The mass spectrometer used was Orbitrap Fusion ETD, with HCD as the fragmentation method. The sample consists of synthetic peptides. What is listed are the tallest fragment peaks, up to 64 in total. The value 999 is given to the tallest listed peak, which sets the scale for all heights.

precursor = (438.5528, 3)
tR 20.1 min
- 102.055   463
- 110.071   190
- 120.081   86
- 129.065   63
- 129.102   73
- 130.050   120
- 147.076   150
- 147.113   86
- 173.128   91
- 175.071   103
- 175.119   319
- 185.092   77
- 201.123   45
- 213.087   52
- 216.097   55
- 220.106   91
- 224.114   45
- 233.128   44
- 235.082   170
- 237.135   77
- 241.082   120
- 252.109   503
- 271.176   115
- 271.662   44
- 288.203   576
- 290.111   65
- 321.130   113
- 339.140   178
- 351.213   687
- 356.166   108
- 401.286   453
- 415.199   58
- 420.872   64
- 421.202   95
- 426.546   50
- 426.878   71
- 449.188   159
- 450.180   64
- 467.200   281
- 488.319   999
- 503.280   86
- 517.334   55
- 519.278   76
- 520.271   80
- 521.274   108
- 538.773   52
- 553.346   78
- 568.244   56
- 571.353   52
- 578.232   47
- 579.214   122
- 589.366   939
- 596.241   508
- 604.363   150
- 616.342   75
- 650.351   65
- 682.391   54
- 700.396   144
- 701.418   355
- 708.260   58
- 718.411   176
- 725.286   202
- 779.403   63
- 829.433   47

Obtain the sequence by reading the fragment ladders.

The precursor at m/z 438.5528, charge 3+, has a neutral mass of 1312.637 Da.

y series read C-terminus first; origin at water plus a proton (19.018):
y1 175.119: +156.101 = R
y2 288.203: +113.084 = L/I
y3 401.286: +113.083 = L/I
y4 488.319: +87.033 = S
y5 589.366: +101.047 = T
y6 718.411: +129.045 = E
The last y ion falls 595.23 short of MH+, which corresponds to a stretch of undetermined residues

b-ion series, N-terminus onward, starting at 1.007 (a proton):
b2 252.109: +251.102 = maybe H + N; order not shown
b3 339.140: +87.031 = S
b4 467.200: +128.060 = Q
b5 596.241: +129.041 = E
b6 725.286: +129.045 = E

From these steps alone: [gap 251.102]SQEETSLLR. I and L are not distinguished.

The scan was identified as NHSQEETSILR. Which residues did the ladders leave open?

251.102: NH, 251.102 by calculation
Calculated mass 1312.637 Da; observed 1312.637 Da.

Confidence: very high
Peak assignments: [(488.319, "y4"), (589.366, "y5"), (288.203, "y2"), (596.241, "b5"), (252.109, "b2"), (102.055, "imm E"), (401.286, "y3"), (175.119, "y1"), (467.200, "b4"), (725.286, "b6"), (110.071, "imm H"), (339.140, "b3"), (718.411, "y6"), (235.082, "b2-17"), (449.188, "b4-18"), (700.396, "y6-18"), (579.214, "b5-17"), (271.176, "y2-17"), (321.130, "b3-18"), (173.128, "internal SI-28"), (290.111, "b5-17(2+)"), (708.260, "b6-17"), (568.244, "a5"), (216.097, "internal SQ"), (571.353, "y5-18"), (829.433, "y7-18"), (578.232, "b5-18"), (224.114, "a2"), (201.123, "internal SI")]